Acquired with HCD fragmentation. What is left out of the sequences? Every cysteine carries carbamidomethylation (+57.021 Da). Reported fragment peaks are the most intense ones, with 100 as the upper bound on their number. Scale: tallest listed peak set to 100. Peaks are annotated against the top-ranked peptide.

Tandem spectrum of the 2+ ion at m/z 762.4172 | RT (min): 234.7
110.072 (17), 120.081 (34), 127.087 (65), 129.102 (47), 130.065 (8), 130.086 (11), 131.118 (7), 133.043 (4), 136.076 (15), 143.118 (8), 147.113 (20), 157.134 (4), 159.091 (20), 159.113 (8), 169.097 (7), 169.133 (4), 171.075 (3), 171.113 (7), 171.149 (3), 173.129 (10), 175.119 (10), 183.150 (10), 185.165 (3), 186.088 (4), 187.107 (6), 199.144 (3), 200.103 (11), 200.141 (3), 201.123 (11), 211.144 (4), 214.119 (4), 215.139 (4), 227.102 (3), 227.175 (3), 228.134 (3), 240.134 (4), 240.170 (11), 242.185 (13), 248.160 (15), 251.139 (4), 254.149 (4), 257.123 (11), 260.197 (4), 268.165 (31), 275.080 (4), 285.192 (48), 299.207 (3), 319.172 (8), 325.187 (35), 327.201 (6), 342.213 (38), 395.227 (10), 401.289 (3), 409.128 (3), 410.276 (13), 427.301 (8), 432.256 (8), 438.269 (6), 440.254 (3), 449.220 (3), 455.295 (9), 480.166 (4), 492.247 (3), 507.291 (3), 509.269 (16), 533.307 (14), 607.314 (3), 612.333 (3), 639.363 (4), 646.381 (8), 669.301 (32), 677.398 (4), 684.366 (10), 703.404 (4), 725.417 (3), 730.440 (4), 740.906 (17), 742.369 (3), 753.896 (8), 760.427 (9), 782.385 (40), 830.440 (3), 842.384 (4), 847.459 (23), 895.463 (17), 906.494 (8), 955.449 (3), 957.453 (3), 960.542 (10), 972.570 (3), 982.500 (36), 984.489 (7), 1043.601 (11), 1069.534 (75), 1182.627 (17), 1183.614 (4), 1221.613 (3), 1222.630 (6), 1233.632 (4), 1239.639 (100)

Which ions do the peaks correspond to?
m/z 147.113: y1
m/z 248.160: y2
m/z 395.227: y3
m/z 509.269: y4
m/z 669.301: y5
m/z 782.385: y6
m/z 895.463: y7
m/z 982.500: y8
m/z 1069.534: y9
m/z 1182.627: y10
m/z 1239.639: y11
m/z 684.366: y12²⁺
m/z 285.192: b2
m/z 342.213: b3
m/z 455.295: b4
m/z 130.086: y1-NH3
m/z 492.247: y4-NH3
m/z 268.165: b2-NH3
m/z 325.187: b3-NH3
m/z 438.269: b4-NH3
m/z 612.333: b6-NH3
m/z 725.417: b7-NH3
m/z 129.102: a1
m/z 427.301: a4
m/z 753.896: precursor-NH3²⁺
m/z 143.118: int(GL-CO)
m/z 171.113: int(GL)
m/z 173.129: int(LS-CO)
m/z 201.123: int(LS)
m/z 227.175: int(LL)
m/z 275.080: int(CN)
m/z 299.207: int(KGL)
m/z 120.081: F immonium
m/z 133.043: C(cam) immonium

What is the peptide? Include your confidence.
[Carbamyl]-LKGLSSLLCNFTK 98%

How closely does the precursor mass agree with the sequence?
Theoretical m/z = 762.4162, thus error = +1.4 ppm.

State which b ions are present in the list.
b2, b3 and b4.